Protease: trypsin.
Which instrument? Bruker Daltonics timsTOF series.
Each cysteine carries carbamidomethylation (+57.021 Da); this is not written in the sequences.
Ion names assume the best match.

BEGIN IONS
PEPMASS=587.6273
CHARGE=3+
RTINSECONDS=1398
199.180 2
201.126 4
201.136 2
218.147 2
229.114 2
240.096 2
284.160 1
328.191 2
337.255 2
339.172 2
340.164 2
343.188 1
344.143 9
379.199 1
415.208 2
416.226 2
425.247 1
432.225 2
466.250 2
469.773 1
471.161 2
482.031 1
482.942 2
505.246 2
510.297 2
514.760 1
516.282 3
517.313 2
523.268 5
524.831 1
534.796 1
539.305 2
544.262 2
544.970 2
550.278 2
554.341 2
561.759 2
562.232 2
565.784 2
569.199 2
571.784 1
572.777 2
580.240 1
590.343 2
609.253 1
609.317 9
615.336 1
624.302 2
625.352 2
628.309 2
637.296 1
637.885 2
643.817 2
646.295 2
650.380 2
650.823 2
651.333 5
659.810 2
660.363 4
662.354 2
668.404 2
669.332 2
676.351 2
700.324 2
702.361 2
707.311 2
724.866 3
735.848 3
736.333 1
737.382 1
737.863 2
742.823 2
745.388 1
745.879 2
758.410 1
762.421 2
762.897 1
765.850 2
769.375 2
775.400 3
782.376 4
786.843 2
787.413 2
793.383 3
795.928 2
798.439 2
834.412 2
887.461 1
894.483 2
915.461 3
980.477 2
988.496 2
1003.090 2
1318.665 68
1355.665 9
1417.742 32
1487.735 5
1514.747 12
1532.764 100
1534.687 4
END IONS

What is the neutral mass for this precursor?
1759.860 Da. Working: subtract the proton mass 1.00728 from the m/z, then multiply by 3.

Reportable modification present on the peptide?
Negative.

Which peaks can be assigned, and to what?
201.126: a2, 344.143: b3, 379.199: y6-H2O++, 432.225: y3, 466.250: y7++, 514.760: y8-NH3++, 523.268: y8++, 544.262: b5, 609.317: y10++, 650.823: y11-H2O++, 651.333: y11-NH3++, 775.400: y6, 1318.665: y11, 1417.742: y12, 1514.747: y13-H2O, 1532.764: y13

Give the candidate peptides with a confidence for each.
{"DLDVTATNRETLEQR": 0.99}

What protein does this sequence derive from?
Carbonic anhydrase 2 (can, P61517, Escherichia coli), residues 190 to 204.

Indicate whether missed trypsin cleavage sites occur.
1 left uncut: after R9.

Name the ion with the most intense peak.
The annotation at m/z 1532.764 is y13, which stands for the last 13 residues (DVTATNRETLEQR), charge 1+.

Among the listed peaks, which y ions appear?
y3, y6, y7, y8, y10, y11, y12 and y13.